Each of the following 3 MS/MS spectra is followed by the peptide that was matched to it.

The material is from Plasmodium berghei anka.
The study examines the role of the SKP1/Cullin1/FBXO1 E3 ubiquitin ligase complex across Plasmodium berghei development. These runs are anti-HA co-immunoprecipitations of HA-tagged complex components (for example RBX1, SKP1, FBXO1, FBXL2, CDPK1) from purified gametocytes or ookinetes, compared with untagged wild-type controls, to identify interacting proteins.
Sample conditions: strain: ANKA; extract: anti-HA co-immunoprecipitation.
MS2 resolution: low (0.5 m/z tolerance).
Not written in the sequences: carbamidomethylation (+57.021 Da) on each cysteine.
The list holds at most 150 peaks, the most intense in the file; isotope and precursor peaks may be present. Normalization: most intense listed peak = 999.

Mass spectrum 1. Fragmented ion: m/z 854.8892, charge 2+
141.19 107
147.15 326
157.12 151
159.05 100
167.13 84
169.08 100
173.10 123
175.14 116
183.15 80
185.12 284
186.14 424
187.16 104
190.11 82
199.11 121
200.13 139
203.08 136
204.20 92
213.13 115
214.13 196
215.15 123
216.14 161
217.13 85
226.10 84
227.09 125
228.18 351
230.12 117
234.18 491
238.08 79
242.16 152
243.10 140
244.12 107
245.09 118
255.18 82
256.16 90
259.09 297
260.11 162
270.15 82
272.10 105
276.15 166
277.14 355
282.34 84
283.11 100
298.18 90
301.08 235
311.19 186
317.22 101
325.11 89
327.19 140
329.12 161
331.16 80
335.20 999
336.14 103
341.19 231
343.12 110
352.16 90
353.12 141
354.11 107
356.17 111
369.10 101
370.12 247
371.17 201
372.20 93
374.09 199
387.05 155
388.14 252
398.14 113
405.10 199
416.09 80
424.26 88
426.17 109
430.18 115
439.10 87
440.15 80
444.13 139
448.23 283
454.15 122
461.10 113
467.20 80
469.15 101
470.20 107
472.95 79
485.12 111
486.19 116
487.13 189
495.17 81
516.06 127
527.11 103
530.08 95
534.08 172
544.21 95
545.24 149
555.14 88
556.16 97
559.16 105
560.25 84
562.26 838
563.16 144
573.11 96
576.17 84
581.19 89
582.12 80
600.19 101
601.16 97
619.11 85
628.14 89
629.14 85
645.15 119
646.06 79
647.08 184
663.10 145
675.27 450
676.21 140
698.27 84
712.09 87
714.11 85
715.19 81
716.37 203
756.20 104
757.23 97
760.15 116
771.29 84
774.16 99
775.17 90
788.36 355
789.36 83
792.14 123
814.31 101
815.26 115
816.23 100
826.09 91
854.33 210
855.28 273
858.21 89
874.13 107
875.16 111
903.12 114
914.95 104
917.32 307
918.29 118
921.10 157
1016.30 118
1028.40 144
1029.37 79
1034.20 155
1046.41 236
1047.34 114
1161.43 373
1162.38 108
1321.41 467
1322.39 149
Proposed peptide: SN(deam)GQCDEELINITSK
ID confidence: 0.99
Competing matches: -
Labelled peaks:
  147.15 y1
  203.08 b2
  234.18 y2
  335.20 y3
  370.12 b4-H2O
  388.14 b4
  448.23 y4
  530.08 b5-H2O
  562.26 y5
  563.16 y5 M+1
  645.15 b6-H2O
  663.10 b6
  675.27 y6
  676.21 y6 M+1
  774.16 b7-H2O
  788.36 y7
  789.36 y7 M+1
  792.14 b7
  917.32 y8
  918.29 y8 M+1
  921.10 b8
  1016.30 b9-H2O
  1034.20 b9
  1046.41 y9
  1047.34 y9 M+1
  1161.43 y10
  1162.38 y10 M+1
  1321.41 y11
  1322.39 y11 M+1

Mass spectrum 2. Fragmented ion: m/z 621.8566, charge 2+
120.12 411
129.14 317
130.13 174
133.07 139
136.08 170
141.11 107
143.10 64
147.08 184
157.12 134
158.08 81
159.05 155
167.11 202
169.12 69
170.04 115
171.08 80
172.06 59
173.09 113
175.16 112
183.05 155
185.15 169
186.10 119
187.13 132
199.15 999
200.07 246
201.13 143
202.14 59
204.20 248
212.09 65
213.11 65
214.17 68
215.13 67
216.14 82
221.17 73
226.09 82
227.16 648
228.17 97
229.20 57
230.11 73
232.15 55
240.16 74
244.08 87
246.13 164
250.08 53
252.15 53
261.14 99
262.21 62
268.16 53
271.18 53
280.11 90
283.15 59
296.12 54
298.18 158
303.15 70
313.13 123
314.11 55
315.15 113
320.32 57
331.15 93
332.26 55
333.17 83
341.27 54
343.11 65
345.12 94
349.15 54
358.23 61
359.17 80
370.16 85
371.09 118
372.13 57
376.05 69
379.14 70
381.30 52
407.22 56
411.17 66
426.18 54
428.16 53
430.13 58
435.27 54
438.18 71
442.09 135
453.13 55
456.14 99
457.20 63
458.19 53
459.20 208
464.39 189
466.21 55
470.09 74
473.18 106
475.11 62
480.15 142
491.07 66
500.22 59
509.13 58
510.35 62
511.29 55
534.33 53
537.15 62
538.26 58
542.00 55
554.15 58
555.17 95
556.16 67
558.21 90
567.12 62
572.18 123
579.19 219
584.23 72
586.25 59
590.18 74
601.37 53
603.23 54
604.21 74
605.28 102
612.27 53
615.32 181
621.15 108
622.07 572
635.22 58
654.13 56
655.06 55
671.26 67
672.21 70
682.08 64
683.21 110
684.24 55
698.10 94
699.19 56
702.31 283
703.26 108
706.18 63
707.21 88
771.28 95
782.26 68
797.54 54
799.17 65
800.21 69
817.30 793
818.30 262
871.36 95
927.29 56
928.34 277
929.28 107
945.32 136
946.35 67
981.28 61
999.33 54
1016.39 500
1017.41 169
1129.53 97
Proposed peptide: ILAQN(deam)SGVNVVK
ID confidence: 0.95
Competing matches: -
Labelled peaks:
  129.14 y1-H2O
  147.08 y1
  199.15 a2
  227.16 b2
  246.13 y2
  280.11 b3-H2O
  298.18 b3
  345.12 y3
  426.18 b4
  459.20 y4
  473.18 y9++
  558.21 y5
  615.32 y6
  702.31 y7
  703.26 y7 M+1
  817.30 y8
  818.30 y8 M+1
  945.32 y9
  946.35 y9 M+1
  1016.39 y10
  1017.41 y10 M+1
  1129.53 y11

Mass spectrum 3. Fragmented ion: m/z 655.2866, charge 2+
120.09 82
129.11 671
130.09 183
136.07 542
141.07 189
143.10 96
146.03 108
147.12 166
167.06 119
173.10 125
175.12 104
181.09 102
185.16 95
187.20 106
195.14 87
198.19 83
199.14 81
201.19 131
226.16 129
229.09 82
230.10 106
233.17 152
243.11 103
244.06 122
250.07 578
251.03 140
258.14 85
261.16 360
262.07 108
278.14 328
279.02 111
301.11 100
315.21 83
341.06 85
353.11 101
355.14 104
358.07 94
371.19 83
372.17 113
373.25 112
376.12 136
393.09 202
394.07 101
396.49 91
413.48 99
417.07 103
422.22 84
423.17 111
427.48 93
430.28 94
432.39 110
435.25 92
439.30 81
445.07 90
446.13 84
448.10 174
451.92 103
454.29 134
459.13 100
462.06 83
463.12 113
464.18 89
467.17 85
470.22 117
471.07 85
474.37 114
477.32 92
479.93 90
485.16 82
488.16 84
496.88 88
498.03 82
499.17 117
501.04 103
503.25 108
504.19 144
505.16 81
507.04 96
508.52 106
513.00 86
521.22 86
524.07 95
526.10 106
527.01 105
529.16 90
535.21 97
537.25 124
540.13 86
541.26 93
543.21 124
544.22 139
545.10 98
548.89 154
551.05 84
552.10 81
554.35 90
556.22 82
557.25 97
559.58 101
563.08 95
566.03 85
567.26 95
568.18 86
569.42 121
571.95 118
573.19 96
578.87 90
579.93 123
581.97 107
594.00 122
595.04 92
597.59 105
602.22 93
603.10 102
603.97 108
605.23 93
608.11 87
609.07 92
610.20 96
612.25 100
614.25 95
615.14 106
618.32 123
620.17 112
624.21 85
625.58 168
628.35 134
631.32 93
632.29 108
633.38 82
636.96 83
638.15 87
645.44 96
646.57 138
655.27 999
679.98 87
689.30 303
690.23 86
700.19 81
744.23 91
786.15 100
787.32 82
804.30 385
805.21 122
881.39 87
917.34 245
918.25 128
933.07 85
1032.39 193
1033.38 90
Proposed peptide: NYDLN(deam)GQNENK
ID confidence: 0.99
Competing matches: -
Labelled peaks:
  129.11 y1-H2O
  136.07 imm Y
  147.12 y1
  243.11 y2-H2O
  250.07 a2
  261.16 y2
  278.14 b2
  376.12 b3-NH3
  393.09 b3
  488.16 b4-H2O
  504.19 y4
  632.29 y5
  689.30 y6
  690.23 y6 M+1
  804.30 y7
  805.21 y7 M+1
  917.34 y8
  918.25 y8 M+1
  1032.39 y9
  1033.38 y9 M+1